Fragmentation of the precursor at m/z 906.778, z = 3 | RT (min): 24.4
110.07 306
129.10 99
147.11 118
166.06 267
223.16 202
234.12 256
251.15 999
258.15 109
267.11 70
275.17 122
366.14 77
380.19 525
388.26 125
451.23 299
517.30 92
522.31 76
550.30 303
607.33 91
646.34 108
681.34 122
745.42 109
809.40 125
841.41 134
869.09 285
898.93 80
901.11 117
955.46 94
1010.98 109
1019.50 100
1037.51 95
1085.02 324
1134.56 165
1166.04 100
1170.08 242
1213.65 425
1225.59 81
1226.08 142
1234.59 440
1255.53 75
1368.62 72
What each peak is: y1 147.11, y2 275.17, y3 388.26, y4 517.30, y5 646.34, y6 745.42, y11 1213.65, y11++ 607.33, y15++ 841.41, y16++ 898.93, y17++ 955.46, y18++ 1019.50, y19++ 1085.02, y20++ 1134.56, y21++ 1170.08, y22++ 1234.59, y23+++ 869.09, b2 251.15, b3 380.19, b4 451.23, b5 550.30, b6 681.34, b7 809.40, b9 1037.51, b12 1368.62, b21++ 1166.04, y1-H2O 129.10, y2-NH3 258.15, y18-NH3++ 1010.98, y22-H2O++ 1225.59, y22-NH3++ 1226.08, a2 223.16, a5 522.31, p-NH3+++ 901.11, int(HE) 267.11, imm. H 110.07
Peptide candidates: {"LHEAVMQIDSEDHPGNTVVEELQK": "99%"}
Backbone bonds with an ion: 17 of 23
Taxon: Acididesulfobacillus acetoxydans
Precursor neutral mass: 2717.312 Da
Residues whose order the peaks leave open: S10-D12, P14-V18

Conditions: Biological source: Acididesulfobacillus acetoxydans. Experimental condition: strain: DSM 29876; material: cells; medium: anoxic basal medium with glycerol and yeast extract; time: mid-exponential phase; treatment: nitrate as electron acceptor (20 mM nitrate). The protease here was trypsin. Peptides were fragmented with HCD and the spectra were recorded on Orbitrap Exploris 480.